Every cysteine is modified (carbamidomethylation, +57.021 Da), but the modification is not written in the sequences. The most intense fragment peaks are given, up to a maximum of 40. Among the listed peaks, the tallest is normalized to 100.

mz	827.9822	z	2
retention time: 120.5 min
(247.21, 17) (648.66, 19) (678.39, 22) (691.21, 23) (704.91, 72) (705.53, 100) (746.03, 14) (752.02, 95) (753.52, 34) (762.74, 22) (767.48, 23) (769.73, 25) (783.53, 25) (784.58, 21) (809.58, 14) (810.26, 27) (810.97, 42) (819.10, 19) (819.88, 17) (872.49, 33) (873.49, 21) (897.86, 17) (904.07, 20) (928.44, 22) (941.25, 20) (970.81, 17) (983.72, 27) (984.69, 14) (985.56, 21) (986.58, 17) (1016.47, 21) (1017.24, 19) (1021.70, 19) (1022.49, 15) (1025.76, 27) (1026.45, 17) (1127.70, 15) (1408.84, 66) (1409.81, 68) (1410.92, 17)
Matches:
1) KLISEVIGERLGIPM, probable, 90%
Modifications: none
Chemical formula: C74H131N19O21S
Calculated mass: 1653.9488 Da
Mass error: +0.7 ppm
Bond coverage: 5 of 14
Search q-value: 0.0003
From protein: Glycerol-3-phosphate dehydrogenase [NAD(+)], cytoplasmic (GPD1, P21695)
Neutral mass: 1653.950 Da
Cleavage: one end was not made by the enzyme
Residues whose order the peaks leave open: K1-V6, G8-G12
Annotated peaks:
* 247.21 = y2
* 648.66 = b12(2+)
* 704.91 = b13(2+)
* 753.52 = b14(2+)
* 783.53 = b7
* 819.10 = p-H2O(2+)
* 872.49 = y8
* 873.49 = y8 isotope
* 985.56 = y9
* 1408.84 = b13
* 1409.81 = b13 isotope

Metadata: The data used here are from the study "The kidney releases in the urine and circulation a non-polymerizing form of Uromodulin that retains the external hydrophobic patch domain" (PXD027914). Organism of origin: Homo sapiens. Proteins were proteolysed with chymotrypsin. Ions fragmented via CID. Fragment tolerance: 0.5 m/z.